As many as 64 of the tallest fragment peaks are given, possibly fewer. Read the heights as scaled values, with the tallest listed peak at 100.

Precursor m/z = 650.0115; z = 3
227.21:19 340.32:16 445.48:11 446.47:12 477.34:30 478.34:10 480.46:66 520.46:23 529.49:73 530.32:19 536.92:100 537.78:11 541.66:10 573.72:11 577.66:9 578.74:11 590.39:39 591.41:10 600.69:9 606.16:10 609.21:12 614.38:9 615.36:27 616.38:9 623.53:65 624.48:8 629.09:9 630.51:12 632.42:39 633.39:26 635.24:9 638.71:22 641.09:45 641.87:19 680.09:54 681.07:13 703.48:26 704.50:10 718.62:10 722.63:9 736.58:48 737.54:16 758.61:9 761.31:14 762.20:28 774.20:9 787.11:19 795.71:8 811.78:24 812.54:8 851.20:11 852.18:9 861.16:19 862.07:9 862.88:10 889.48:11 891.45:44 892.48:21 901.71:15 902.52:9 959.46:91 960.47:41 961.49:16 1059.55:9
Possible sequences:
  VERYEDVPAWILTQTK (99%)
Monoisotopic mass: 1947.0102 Da
Matched intensity: 37%
Bond coverage: 8 of 15
Precursor neutral mass: 1947.013 Da
Residues the ladder does not order: V1-V7, P8-A9
Peak identities:
- y_7^2, 445.48
- b_7^2, 446.47
- y_4, 477.34
- y_4 isotope, 478.34
- y_9^2, 529.49
- y_5, 590.39
- y_5 isotope, 591.41
- b_10-18^2, 614.38
- b_10^2, 623.53
- b_11^2, 680.09
- y_6, 703.48
- y_6 isotope, 704.50
- b_12^2, 736.58
- b_13^2, 787.11
- b_14^2, 851.20
- y_7, 889.48
- b_7, 891.45
- b_7 isotope, 892.48
- b_15^2, 901.71
- b_9, 1059.55

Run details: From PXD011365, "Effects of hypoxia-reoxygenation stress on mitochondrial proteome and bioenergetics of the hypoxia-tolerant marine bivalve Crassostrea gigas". Sample origin: Magallana gigas. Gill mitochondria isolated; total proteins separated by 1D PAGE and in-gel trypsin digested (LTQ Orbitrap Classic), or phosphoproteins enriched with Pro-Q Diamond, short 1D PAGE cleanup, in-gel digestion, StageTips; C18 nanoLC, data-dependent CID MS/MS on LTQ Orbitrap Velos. Experimental condition: material: gill mitochondria; extract: phosphoprotein-enriched mitochondrial proteins. Digest: trypsin. Fragment masses are of low resolution, good to about 0.5 m/z.